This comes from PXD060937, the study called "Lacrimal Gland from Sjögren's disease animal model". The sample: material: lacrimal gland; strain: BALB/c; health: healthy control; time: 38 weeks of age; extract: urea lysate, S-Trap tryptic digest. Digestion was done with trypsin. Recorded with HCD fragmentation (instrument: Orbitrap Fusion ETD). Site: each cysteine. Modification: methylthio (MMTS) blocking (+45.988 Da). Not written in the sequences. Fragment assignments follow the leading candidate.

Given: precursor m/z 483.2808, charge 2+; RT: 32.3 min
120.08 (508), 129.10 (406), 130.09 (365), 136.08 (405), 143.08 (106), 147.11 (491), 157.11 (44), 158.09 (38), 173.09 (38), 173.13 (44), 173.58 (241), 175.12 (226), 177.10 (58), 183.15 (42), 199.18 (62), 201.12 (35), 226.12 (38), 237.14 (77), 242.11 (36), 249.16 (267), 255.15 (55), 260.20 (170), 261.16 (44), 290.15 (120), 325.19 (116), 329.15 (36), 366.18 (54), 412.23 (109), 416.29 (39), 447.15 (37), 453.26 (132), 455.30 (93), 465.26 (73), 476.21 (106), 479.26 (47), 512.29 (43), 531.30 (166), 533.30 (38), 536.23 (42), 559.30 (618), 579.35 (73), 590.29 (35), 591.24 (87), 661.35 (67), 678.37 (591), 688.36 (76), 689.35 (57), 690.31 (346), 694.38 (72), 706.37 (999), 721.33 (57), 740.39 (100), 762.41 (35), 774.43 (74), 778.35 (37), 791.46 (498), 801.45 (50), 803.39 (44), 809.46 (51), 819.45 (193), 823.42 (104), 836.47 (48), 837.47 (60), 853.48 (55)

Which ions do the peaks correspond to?
b6: 706.37
b5: 559.30
a6: 678.37
imm(F): 120.08
a7: 791.46
y1: 147.11
y1-18: 129.10
y1-17: 130.09
b7: 819.45
y2: 260.20
a5: 531.30
b4: 412.23
b2-17: 237.14
b6-18: 688.36
b6-17: 689.35
y7: 809.46
AFFI internal: 479.26

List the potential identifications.
RPSAFFIK [0.98]

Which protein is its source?
Uncharacterized protein (Gm5570, Q3UYE3), residues 107 to 114.

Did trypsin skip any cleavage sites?
Zero missed sites.

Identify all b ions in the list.
b4, b5, b6 and b7.

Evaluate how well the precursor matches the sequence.
Expected m/z 483.2820; deviation -2.5 ppm.